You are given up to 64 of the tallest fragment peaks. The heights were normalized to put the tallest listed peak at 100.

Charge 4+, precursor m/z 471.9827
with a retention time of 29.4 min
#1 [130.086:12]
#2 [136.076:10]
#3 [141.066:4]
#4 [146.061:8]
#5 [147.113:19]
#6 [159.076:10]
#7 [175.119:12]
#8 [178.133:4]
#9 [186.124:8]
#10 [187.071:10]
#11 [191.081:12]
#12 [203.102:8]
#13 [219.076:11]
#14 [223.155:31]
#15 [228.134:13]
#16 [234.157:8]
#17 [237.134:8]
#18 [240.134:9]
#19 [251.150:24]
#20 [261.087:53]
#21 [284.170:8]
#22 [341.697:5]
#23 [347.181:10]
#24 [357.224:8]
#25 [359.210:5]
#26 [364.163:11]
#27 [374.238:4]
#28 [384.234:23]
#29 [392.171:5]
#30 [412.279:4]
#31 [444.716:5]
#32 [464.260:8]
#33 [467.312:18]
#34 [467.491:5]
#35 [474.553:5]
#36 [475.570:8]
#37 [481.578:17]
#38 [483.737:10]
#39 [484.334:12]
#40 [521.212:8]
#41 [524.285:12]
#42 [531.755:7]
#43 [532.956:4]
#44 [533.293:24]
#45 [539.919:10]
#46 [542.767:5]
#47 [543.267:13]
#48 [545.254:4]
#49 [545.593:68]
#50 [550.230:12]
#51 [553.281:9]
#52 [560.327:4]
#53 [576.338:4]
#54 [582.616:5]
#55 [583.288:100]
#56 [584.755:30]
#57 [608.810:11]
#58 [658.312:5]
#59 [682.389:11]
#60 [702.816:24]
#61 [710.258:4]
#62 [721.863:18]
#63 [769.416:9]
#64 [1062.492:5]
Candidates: {"HLNVPRPYAC(+57.02)REC(+57.02)GR": 0.99}
Matched intensity: 40%; Protein match: Zinc finger protein 644 (ZNF644, Q9H582); Location: 441-455; Species: Homo sapiens; Observed mass: 1883.902 Da; Stretches of unproven order: N3-V4, P5-R6, P7-R11, C13-G14
Ions assigned:
583.288  y14(3+)
545.593  y13(3+)
223.155  a2
584.755  y9(2+)
702.816  y11-NH3(2+)
251.150  b2
175.119  y1
347.181  b3-H2O
136.076  imm. Y
521.212  y4
464.260  b4
359.210  b6(2+)
392.171  y3
474.553  y11(3+)

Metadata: In terms of species, the sample is from Homo sapiens. Conditions of this sample: strain: U2OS; treatment: untreated; time: 0 h; extract: His10-SUMO-2 conjugate purification (denaturing). Digestion protease: trypsin. Fragmented using HCD.